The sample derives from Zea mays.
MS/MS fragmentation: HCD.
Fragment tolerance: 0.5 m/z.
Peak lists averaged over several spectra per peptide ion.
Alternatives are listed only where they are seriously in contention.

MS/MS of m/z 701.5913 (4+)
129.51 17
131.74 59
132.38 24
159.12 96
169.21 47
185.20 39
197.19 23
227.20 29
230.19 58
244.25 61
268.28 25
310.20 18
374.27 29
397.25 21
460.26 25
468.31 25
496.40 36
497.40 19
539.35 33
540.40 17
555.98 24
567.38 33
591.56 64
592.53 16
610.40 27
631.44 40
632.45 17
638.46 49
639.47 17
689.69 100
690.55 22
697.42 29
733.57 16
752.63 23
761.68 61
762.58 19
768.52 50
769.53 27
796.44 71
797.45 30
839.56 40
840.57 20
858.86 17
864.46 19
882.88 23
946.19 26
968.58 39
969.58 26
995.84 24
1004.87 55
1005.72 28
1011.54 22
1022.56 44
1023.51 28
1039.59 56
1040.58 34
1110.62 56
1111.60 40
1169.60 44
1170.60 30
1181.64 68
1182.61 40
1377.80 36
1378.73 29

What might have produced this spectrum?
1. SAAASGDHVPEFIGSPVAAAEAHSNWPK | secure, 99%

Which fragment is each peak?
796.44 → b9
1181.64 → y11
591.56 → y11 2+
761.68 → y15 2+
244.25 → y2
230.19 → b3
1110.62 → y10
1039.59 → y9
1004.87 → y19 2+
768.52 → y6
1022.56 → b11
1169.60 → b12
839.56 → y7
1182.61 → y11 isotope
631.44 → y5
1111.60 → y10 isotope
968.58 → y8
1377.80 → y13
1040.58 → y9 isotope
1170.60 → b12 isotope
797.45 → b9 isotope
697.42 → b8
1378.73 → y13 isotope
227.20 → y2-NH3
1023.51 → b11 isotope
769.53 → y6 isotope
969.58 → y8 isotope
555.98 → y10 2+
752.63 → y15-H2O 2+
840.57 → y7 isotope
632.45 → y5 isotope
858.86 → y25 3+